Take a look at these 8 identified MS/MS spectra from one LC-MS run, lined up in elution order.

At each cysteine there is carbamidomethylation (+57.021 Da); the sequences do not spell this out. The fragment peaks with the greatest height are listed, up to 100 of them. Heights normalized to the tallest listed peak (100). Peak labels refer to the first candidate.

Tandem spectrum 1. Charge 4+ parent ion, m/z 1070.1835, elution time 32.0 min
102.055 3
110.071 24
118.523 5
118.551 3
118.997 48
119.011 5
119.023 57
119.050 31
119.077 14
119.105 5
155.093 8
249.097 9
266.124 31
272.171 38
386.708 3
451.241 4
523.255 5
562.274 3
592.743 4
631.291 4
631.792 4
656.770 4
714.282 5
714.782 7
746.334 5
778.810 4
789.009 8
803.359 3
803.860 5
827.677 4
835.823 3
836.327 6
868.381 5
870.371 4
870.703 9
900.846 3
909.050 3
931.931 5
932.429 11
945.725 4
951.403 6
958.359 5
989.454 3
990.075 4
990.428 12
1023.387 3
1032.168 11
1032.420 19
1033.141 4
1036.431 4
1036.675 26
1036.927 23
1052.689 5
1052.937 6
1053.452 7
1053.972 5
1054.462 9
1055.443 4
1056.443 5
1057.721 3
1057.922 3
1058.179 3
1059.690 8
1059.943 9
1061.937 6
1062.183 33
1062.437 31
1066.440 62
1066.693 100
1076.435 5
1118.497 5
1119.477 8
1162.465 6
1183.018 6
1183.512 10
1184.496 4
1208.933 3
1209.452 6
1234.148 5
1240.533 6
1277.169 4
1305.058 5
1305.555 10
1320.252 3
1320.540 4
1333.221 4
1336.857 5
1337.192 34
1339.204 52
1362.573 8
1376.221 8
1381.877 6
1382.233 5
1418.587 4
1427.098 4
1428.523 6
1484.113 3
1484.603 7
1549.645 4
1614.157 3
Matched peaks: {"272.17": "y2 +PR", "386.71": "y6++", "523.26": "y9++ +GSE", "631.29": "y11++ +SE", "803.36": "y14++ +SQE", "931.93": "y16++ +KE", "989.45": "y17++ +D", "1032.42": "y26+++", "266.12": "b2 +HQ", "451.24": "b4 +GK", "656.77": "b11++", "714.28": "b12++ +D", "835.82": "b14++ +QD", "249.10": "b2-NH3", "562.27": "b5-H2O", "1036.43": "b9-H2O", "102.06": "Imm-E", "110.07": "Imm-H", "631.79": "y11++ isotope", "714.78": "b12++ isotope", "803.86": "y14++ isotope", "836.33": "b14++ isotope", "932.43": "y16++ isotope"}
Sequence: HQGKESEEEEEDQDEDEEQDKESQESEGSESQREPR, 90%
Modified residues: none
Share of listed intensity explained: 19%
Cleavages seen: 13 of 35
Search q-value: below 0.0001

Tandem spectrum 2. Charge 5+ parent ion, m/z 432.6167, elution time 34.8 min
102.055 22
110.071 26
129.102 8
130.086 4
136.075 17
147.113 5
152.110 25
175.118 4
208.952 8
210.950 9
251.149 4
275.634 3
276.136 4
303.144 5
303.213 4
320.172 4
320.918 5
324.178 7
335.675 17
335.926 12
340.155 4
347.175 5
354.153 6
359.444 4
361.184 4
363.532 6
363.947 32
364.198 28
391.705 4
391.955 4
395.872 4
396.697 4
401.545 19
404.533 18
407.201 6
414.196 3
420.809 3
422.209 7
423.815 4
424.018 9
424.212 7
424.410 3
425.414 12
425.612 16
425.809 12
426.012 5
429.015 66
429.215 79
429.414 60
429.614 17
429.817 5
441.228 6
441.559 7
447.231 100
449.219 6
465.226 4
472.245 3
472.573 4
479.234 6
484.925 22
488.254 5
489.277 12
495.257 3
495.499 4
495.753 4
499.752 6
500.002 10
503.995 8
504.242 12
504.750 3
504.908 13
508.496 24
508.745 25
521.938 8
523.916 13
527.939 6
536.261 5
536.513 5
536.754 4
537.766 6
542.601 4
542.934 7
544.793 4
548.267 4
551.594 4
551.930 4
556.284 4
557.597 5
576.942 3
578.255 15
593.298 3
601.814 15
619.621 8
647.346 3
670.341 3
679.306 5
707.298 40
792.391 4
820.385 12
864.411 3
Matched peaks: {"147.11": "y1 +K", "303.21": "y2 +R", "152.11": "y2++", "489.28": "y4 +GE", "647.35": "y6 +GT", "324.18": "y6++", "488.25": "y9++ +RGD", "544.79": "y10++ +L", "363.53": "y10+++", "601.81": "y11++ +N", "401.55": "y11+++", "670.34": "y12++ +H", "447.23": "y12+++", "484.93": "y13+++ +L", "527.94": "y14+++ +E", "320.17": "b2 +YR", "449.22": "b3 +E", "578.26": "b4 +E", "707.30": "b5 +E", "354.15": "b5++", "820.39": "b6 +L", "504.91": "b12+++", "523.92": "b13+++ +G", "557.60": "b14+++ +T", "864.41": "b15++ +G", "619.62": "b16+++ +E", "129.10": "y1-H2O", "130.09": "y1-NH3", "593.30": "y11-NH3++", "303.14": "b2-NH3", "679.31": "a5", "792.39": "a6", "429.02": "parent-H2O^5", "429.22": "parent-NH3^5", "251.15": "LH internal", "102.06": "Imm-E", "110.07": "Imm-H", "136.08": "Imm-Y", "429.41": "parent-NH3^5 isotope", "429.61": "parent-NH3^5 2nd isotope", "429.82": "parent-NH3^5 3rd isotope"}
Sequence: YREEELHNLRGDGTGERK, 99%
Modified residues: none
Share of listed intensity explained: 60%
Cleavages seen: 14 of 17
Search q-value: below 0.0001

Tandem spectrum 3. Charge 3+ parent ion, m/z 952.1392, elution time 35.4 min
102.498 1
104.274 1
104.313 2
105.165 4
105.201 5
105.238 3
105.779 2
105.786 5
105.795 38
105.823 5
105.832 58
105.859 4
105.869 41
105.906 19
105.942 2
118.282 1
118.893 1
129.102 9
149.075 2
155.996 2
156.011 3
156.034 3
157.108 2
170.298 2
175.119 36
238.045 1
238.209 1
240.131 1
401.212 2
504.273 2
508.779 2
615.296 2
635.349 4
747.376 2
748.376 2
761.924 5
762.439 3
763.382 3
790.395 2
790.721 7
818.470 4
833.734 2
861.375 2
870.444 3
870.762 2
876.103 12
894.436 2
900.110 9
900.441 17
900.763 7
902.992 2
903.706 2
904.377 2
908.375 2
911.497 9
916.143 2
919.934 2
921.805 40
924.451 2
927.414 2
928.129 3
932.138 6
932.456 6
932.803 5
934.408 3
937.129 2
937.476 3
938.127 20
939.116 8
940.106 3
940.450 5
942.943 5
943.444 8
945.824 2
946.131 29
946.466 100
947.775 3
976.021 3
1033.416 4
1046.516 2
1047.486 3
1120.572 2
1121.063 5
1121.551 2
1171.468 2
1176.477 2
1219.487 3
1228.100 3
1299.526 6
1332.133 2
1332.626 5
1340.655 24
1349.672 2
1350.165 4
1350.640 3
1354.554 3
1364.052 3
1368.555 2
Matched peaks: {"175.12": "y1 +R", "401.21": "y3 +PE", "763.38": "y6 +PQH", "508.78": "y8++ +PR", "635.35": "y10++ +PR", "761.92": "y12++ +PR", "818.47": "y13++ +I", "911.50": "y15++ +GE", "976.02": "y16++ +E", "1120.57": "y18++ +CE", "876.10": "y21+++ +KEE", "615.30": "b5", "904.38": "b7 +CE", "1033.42": "b8 +E", "1219.49": "b10 +GE", "919.93": "b15++", "1046.52": "b17++ +PR", "1340.66": "b22++", "157.11": "y1-H2O", "902.99": "y15-NH3++", "1332.13": "b22-NH3++", "946.13": "parent-H2O+++", "946.47": "parent-NH3+++", "1332.63": "b22-NH3++ isotope"}
Sequence: VEKEECEEGEIPRPRPRPQHPER, 90%
Modified residues: only the fixed ones
Share of listed intensity explained: 37%
Cleavages seen: 11 of 22
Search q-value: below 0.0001

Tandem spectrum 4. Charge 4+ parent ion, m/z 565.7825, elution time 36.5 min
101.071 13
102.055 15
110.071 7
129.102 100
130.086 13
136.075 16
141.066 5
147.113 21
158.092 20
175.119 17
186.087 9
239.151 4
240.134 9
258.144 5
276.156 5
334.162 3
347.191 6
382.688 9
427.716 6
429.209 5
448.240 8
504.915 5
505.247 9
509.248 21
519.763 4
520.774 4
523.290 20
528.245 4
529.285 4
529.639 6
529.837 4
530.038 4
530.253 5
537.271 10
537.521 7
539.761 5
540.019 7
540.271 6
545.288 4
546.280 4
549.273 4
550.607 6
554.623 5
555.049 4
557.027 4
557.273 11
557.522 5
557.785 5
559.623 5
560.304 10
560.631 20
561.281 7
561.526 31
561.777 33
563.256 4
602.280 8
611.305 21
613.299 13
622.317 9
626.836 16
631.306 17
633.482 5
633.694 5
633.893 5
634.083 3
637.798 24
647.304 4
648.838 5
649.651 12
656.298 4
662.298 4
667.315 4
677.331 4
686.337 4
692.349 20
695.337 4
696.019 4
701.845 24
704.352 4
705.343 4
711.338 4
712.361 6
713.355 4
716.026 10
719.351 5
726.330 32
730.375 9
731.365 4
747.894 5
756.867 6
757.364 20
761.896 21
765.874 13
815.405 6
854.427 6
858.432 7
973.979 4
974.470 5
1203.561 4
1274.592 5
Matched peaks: {"147.11": "y1 +K", "276.16": "y2 +E", "347.19": "y3 +A", "448.24": "y4 +T", "611.31": "y5 +Y", "726.33": "y6 +D", "854.43": "y7 +K", "427.72": "y7++", "509.25": "y8++ +Y", "1203.56": "y10 +GE", "602.28": "y10++", "1274.59": "y11 +A", "637.80": "y11++", "701.85": "y12++ +K", "765.87": "y13++ +Q", "815.41": "y14++ +V", "973.98": "y17++ +DTT", "649.65": "y17+++", "692.35": "y18+++ +K", "716.03": "y19+++ +A", "537.27": "y19++++", "186.09": "b2 +NA", "429.21": "b4 +KD", "530.25": "b5 +T", "631.31": "b6 +T", "730.38": "b7 +V", "858.43": "b8 +Q", "529.29": "b10++ +KA", "622.32": "b12++ +GE", "550.61": "b15+++ +YKD", "705.34": "b19+++", "129.10": "y1-H2O", "130.09": "y1-NH3", "258.14": "y2-H2O", "756.87": "y13-H2O++", "757.36": "y13-NH3++", "613.30": "b6-H2O", "712.36": "b7-H2O", "520.77": "b10-NH3++", "695.34": "b13-NH3++", "158.09": "a2", "561.28": "parent-H2O++++", "561.53": "parent-NH3++++", "101.07": "Imm-Q", "102.06": "Imm-E", "136.08": "Imm-Y", "537.52": "y19++++ isotope", "561.78": "parent-NH3++++ isotope"}
Sequence: NAKDTTVQKAGEYKDYTAEK, 99%
Modified residues: none
Share of listed intensity explained: 66%
Cleavages seen: 18 of 19
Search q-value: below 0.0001

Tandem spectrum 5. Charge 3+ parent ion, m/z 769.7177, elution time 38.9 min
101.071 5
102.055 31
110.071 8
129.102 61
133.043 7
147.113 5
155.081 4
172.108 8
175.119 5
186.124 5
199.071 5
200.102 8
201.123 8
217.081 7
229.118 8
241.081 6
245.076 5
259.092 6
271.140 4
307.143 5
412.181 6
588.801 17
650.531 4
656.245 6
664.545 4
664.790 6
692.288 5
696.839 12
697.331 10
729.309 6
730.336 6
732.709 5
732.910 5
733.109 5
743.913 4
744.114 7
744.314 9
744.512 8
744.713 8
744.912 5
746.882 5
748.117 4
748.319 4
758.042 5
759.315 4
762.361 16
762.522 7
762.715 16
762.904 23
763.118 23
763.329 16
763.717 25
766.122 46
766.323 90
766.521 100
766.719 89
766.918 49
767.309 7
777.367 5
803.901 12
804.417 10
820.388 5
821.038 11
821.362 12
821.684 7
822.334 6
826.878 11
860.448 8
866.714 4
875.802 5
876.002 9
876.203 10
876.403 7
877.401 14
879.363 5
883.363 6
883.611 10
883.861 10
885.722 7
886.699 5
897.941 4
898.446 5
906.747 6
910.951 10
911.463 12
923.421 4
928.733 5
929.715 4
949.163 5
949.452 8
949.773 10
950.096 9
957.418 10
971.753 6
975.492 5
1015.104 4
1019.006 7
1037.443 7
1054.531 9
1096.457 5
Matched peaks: {"147.11": "y1 +K", "746.88": "y14++", "803.90": "y15++ +N", "860.45": "y16++ +L", "975.49": "y18++ +ET", "1019.01": "y19++ +S", "1054.53": "y20++ +A", "200.10": "b2 +QA", "271.14": "b3 +A", "129.10": "y1-H2O", "201.12": "y2-NH3", "101.07": "a1", "172.11": "a2", "763.72": "parent-H2O+++", "102.06": "Imm-E"}
Sequence: QAASETLNTTTQTAQEKSAQAK, 90%
Modified residues: none
Share of listed intensity explained: 17%
Cleavages seen: 7 of 21
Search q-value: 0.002

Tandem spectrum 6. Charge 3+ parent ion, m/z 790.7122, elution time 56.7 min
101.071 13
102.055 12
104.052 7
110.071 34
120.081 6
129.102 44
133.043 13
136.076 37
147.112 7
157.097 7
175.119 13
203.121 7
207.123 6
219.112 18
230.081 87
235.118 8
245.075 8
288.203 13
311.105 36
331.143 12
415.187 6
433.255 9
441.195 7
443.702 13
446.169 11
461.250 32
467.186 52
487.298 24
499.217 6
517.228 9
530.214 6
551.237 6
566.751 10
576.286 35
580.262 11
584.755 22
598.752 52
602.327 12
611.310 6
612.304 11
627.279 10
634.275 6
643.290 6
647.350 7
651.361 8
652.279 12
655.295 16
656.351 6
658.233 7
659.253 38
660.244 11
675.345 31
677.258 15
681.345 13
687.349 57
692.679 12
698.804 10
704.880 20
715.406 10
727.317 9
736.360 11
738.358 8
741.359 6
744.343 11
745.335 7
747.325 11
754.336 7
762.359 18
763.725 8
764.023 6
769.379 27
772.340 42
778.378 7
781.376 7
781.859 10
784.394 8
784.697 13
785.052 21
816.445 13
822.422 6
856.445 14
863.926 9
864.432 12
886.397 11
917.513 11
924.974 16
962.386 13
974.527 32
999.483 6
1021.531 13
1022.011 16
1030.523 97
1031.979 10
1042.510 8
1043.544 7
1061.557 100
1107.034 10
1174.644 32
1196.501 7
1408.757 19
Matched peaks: {"175.12": "y1 +R", "288.20": "y2 +L", "487.30": "y4 +AQ", "602.33": "y5 +D", "715.41": "y6 +I", "816.45": "y7 +T", "917.51": "y8 +T", "974.53": "y9 +G", "1061.56": "y10 +S", "1174.64": "y11 +I", "656.35": "y12++ +H", "1408.76": "y13 +P", "704.88": "y13++", "856.45": "y16++ +AMT", "924.97": "y17++ +H", "1030.52": "y19++ +PN", "687.35": "y19+++", "736.36": "y20+++ +M[Oxidation]", "311.11": "b2 +YM[Oxidation]", "659.25": "b5 +PNH", "962.39": "b8 +AMT", "530.21": "b9++ +P", "1196.50": "b10 +H", "598.75": "b10++", "655.30": "b11++ +I", "698.80": "b12++ +S", "727.32": "b13++ +G", "1043.54": "y10-H2O", "647.35": "y12-H2O++", "1021.53": "y19-H2O++", "1022.01": "y19-NH3++", "769.38": "parent-CH4SO+++", "785.05": "parent-NH3+++", "207.12": "PH-CO internal", "235.12": "PH internal", "551.24": "PNHAM internal", "101.07": "Imm-Q", "104.05": "Imm-M", "110.07": "Imm-H", "136.08": "Imm-Y"}
Sequence: YM[Oxidation]PNHAMTPHISGTTIDAQLR, 99%
Modified residues: oxidation on M2
Share of listed intensity explained: 52%
Cleavages seen: 16 of 20
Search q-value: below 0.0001

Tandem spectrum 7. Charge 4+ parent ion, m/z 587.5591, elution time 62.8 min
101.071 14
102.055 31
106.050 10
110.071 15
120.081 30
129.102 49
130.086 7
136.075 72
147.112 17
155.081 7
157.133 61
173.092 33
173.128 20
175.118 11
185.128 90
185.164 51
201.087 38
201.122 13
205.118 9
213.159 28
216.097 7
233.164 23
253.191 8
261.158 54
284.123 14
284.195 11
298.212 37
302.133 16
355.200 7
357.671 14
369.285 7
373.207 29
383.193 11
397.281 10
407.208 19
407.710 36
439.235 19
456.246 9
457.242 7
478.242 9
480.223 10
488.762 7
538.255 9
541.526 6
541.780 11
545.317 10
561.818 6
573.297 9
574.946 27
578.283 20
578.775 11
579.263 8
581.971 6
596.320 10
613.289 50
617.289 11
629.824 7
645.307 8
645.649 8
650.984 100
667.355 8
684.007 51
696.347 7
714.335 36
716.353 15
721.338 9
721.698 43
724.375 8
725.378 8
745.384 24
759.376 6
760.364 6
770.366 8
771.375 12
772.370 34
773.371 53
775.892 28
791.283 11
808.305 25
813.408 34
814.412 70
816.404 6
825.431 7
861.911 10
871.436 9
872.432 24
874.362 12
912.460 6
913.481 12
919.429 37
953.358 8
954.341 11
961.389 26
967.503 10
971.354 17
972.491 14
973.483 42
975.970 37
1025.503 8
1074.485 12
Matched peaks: {"175.12": "y1 +R", "480.22": "y4 +MSS", "714.34": "y6 +PH", "357.67": "y6++", "874.36": "y7 +C", "961.39": "y8 +S", "1074.49": "y9 +I", "861.91": "y15++", "574.95": "y15+++", "919.43": "y16++ +D", "613.29": "y16+++", "975.97": "y17++ +I", "650.98": "y17+++", "1025.50": "y18++ +V", "684.01": "y18+++", "721.70": "y19+++ +L", "541.53": "y19++++", "745.38": "y20+++ +A", "185.13": "b2 +IA", "298.21": "b3 +L", "397.28": "b4 +V", "157.13": "a2", "369.29": "a4", "284.20": "ALV internal", "101.07": "Imm-Q", "110.07": "Imm-H", "541.78": "y19++++ isotope"}
Sequence: IALVIDGRGHLQISCPHMSSR, 99%
Modified residues: only the fixed ones
Share of listed intensity explained: 37%
Cleavages seen: 12 of 20
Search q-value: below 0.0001

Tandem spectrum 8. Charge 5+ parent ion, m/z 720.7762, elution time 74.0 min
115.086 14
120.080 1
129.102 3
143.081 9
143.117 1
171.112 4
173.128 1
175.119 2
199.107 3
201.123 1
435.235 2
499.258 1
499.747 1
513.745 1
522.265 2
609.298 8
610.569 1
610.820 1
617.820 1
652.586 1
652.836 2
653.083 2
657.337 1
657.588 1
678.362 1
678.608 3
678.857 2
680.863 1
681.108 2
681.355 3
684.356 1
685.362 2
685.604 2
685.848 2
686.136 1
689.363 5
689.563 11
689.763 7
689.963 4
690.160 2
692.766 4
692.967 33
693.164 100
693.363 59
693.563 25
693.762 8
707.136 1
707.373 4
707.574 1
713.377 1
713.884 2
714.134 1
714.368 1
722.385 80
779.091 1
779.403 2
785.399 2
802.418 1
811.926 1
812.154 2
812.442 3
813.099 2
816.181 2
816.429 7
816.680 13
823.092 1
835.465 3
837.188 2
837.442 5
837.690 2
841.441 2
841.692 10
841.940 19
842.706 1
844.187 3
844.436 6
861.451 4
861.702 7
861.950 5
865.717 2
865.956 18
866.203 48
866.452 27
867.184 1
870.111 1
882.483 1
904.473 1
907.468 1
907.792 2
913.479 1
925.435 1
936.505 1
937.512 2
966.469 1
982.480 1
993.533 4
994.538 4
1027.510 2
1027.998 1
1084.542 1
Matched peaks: {"175.12": "y1 +R", "435.24": "y3 +PY", "522.27": "y4 +S", "609.30": "y5 +S", "722.39": "y6 +I", "835.47": "y7 +I", "936.51": "y8 +T", "993.53": "y9 +G", "143.08": "b2 +AA", "816.43": "y15-NH3++", "994.54": "y18-H2O++", "115.09": "a2", "937.51": "y8 isotope"}
Sequence: AAPTGNERCPLTVVQSRNELDKGIGTIISSPYR, 90%
Modified residues: only the fixed ones
Share of listed intensity explained: 21%
Cleavages seen: 9 of 32
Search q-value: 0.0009

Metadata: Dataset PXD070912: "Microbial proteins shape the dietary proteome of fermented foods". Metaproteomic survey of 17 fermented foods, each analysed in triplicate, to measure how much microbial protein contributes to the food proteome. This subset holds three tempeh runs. Sample conditions: material: tempeh; extract: SDS lysate, S-Trap tryptic peptides. The protease used was trypsin. Spectra were recorded on Orbitrap Exploris 480 using HCD fragmentation.